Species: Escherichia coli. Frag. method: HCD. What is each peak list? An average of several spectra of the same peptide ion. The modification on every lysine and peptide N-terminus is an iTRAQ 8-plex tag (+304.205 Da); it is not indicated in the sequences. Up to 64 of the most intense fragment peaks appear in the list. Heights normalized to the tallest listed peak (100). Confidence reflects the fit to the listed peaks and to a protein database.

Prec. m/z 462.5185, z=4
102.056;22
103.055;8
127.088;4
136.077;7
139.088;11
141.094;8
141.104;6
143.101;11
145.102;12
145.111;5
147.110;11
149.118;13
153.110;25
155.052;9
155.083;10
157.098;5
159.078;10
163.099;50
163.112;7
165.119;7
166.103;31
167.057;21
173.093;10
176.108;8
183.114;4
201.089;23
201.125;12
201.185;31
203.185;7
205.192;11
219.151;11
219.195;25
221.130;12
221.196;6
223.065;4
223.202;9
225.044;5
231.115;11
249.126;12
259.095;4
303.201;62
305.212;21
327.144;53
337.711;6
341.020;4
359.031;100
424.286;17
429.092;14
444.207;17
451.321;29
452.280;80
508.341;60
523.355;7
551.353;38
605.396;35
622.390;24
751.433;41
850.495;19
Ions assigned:
- y1, 451.321
- y2, 508.341
- y3, 605.396
- y3^2+, 303.201
- b1, 452.280
- b2, 551.353
- b3, 622.390
- b4, 751.433
- b5, 850.495
- y4-H2O^2+, 337.711
- a1, 424.286
- a2, 523.355
- immonium E, 102.056
- cleaved tag, 305.212
Best candidate: FVAEVFTGSPGK - secure
Formula: C72[13C]14H135N19[15N]2O23 | Theoretical neutral mass: 1846.0450 Da | Explained intensity: 41% | Bond coverage: 8 of 11 | Source protein: ATP synthase subunit beta (atpD, P0ABB4) | Protein positions: 406-417 | Taxon: Escherichia coli